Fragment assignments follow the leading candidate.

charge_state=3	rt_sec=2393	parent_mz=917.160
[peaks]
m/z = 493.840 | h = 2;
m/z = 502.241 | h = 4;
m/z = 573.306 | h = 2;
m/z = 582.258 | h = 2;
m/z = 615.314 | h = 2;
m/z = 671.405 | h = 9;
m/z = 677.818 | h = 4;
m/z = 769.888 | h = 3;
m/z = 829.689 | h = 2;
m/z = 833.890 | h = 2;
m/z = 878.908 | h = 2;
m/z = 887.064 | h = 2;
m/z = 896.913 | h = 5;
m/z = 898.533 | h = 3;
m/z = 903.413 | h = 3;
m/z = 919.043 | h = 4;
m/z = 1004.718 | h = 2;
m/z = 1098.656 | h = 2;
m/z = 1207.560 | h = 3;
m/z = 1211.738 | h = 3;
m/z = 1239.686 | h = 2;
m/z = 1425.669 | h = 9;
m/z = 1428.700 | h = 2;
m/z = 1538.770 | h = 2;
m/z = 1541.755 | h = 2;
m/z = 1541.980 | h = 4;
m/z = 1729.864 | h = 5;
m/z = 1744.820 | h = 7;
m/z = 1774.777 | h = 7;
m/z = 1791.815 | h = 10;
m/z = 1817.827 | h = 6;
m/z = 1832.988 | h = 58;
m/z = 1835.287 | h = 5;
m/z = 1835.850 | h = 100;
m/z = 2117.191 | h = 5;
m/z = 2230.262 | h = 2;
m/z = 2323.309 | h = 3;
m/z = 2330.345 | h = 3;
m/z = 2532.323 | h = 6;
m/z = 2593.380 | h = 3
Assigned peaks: 671.41 (y(6)), 898.53 (y(8)), 1098.66 (y(10)), 1211.74 (y(11)), 2117.19 (y(19)), 2230.26 (y(20)), 1239.69 (y(22)++), 2593.38 (y(23)), 1207.56 (b(10)), 677.82 (b(11)++), 1425.67 (b(12)), 1538.77 (b(13)), 769.89 (b(13)++), 2532.32 (b(22)), 615.31 (b(5)-H2O)
Candidate peptides:
#1 (+57.02)-VDFTLSSERDFALLSLQVPLKDAK | likely
#2 VD(+57.02)FTLSSERDFALLSLQVPLKDAK | unlikely
The doubt is over which residue is modified.
Measured neutral mass: 2748.458 Da

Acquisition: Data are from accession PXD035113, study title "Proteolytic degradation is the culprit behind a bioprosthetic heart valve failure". Taxonomy: Homo sapiens. Enzyme used for proteolysis: trypsin. Mass spectrometer: maXis.